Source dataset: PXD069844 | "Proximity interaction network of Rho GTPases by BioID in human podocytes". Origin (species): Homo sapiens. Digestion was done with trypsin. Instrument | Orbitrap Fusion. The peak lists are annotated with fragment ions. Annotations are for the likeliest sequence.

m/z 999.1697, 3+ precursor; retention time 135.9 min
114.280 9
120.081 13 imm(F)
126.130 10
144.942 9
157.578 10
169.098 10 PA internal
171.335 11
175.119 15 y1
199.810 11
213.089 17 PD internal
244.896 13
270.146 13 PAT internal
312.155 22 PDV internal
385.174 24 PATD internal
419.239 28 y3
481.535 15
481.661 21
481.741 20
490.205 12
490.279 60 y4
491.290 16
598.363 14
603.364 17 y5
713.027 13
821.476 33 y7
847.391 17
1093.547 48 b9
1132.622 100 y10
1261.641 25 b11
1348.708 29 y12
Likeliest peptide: KNQFQAFTQPATDGLSEPDVFAIAPFR - probable, 90%
Calculated mass: 2994.4876 Da
Precursor mass error: -0.1 ppm
Share of listed intensity explained: 69%
Bonds covered: 9 of 26
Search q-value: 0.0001
Taxon: Homo sapiens
Order not fixed by the main ion series: K1-Q9, P10-A11, T12-L15, S16-E17, P18-V20, F21-A22, P25-F26